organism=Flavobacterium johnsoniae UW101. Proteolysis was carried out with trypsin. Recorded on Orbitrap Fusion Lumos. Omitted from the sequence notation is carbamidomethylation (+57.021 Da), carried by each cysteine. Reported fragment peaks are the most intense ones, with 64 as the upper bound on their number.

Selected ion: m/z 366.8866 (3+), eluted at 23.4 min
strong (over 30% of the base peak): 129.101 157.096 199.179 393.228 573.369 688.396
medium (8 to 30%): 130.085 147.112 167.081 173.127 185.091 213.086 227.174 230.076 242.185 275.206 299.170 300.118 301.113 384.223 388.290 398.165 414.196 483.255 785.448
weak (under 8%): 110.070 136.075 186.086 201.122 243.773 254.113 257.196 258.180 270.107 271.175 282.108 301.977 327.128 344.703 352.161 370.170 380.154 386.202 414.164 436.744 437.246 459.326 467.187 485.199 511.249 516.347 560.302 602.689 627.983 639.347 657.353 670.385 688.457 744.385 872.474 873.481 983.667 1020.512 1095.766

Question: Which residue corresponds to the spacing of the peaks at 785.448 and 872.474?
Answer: That is a gap of 87.026, so it matches serine (S) (residue mass 87.032).

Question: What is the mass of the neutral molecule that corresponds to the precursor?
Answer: With 1.00728 as the proton mass, (m/z − 1.00728) × 3 = 1097.638 Da.

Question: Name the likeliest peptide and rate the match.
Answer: LISPDGGALKK (0.99)

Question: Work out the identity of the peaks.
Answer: 199.179: a2, 688.396: y7, 129.101: y1-H2O, 393.228: y8++, 573.369: y6, 157.096: internal SP-CO, 301.113: internal DGGA, 185.091: internal SP, 147.112: y1, 213.086: internal PD, 275.206: y2, 130.085: y1-NH3, 227.174: b2, 785.448: y8, 384.223: y8-H2O++, 242.185: internal LK, 398.165: internal PDGGA, 299.170: internal GGAL, 167.081: internal SP-H2O, 388.290: y3, 173.127: internal IS-CO, 300.118: internal SPD, 230.076: internal DGG, 257.196: y2-H2O, 511.249: internal PDGGAL, 516.347: y5, 459.326: y4, 436.744: y9++, 327.128: internal PDGG, 670.385: y7-H2O, 282.108: internal SPD-H2O, 186.086: internal GGA, 270.107: internal PDG, 872.474: y9, 344.703: y7++, 201.122: internal IS, 258.180: y2-NH3

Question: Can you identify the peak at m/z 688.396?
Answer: mz=688.396; ion=y7; description=the last 7 residues (DGGALKK), charge 1+